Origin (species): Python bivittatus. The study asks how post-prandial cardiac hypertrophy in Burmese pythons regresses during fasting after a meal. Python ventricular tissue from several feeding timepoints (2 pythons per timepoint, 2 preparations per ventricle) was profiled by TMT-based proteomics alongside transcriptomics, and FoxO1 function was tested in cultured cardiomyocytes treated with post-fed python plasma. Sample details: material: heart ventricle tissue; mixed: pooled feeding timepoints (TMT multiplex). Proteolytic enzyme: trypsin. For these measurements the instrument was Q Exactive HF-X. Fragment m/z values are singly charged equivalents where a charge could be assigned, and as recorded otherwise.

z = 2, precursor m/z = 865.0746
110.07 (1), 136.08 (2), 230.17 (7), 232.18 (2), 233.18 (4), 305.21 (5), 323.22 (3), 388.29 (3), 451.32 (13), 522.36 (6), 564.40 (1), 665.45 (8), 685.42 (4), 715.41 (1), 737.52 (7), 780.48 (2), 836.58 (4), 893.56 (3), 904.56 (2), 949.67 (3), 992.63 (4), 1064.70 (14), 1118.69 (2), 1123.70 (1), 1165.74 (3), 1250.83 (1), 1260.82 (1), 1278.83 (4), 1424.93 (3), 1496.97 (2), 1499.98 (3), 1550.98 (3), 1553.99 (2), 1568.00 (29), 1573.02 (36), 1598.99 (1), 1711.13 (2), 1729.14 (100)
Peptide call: [+304.2071]-K[+304.2071]VLDTIK[+304.2071]
How sure: 0.99
PTMs: a TMTpro tag on the N-terminus, a TMTpro tag on K1 and a TMTpro tag on K7
Formula: C61[13C]21H144N12[15N]6O20
Mass error: +0.9 ppm
Intensity explained: 60%
Cleavages seen: 6 of 6
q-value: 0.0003
Species: Python bivittatus
Measured neutral mass: 1728.135 Da
Ion assignments:
ion	m/z
cleaved tag	305.21
y1+	451.32
y2+	564.40
y3+	665.45
b1+	737.52
y4+	780.48
b2+	836.58
y5+	893.56
b3+	949.67
y6+	992.63
b4+	1064.70
b5+	1165.74
a6+	1250.83
b6-H2O+	1260.82
b6+	1278.83
prec+	1729.14